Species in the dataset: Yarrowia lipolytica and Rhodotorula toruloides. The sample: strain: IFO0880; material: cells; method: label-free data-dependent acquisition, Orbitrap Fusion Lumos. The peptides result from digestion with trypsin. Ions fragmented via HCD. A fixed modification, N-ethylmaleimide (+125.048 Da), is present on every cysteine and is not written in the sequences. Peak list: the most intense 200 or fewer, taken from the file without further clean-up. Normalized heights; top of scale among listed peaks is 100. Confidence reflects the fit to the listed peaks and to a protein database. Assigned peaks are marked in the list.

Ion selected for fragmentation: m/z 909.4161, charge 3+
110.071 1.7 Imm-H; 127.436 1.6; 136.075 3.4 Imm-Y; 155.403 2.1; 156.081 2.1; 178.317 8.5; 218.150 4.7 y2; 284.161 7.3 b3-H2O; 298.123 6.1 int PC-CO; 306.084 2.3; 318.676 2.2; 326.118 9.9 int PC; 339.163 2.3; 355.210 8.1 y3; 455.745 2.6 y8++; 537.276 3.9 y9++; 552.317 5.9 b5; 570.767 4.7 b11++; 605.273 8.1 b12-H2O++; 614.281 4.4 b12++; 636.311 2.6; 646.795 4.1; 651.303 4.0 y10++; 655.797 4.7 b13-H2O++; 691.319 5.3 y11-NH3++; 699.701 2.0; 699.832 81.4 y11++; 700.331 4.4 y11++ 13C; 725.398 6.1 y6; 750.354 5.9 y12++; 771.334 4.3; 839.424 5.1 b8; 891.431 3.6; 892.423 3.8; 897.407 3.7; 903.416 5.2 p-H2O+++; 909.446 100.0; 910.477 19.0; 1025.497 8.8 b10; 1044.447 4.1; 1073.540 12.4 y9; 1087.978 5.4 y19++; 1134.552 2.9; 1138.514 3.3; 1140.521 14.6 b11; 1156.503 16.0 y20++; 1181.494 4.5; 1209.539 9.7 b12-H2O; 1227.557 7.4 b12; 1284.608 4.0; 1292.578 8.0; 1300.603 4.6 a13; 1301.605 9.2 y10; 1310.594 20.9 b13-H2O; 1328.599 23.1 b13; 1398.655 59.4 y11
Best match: STLIHGTEGEDSTPCYGQQEIHAK
Probability: 0.99
Modified residues: only the fixed ones
Formula: C115H176N32O43S
Precursor mass error: -0.9 ppm
Bond coverage: 13 of 23
Precursor neutral mass: 2725.226 Da
Order not fixed by the main ion series: S1-I4, G6-E8, G9-E10, G17-Q18, Q19-I21, A23-K24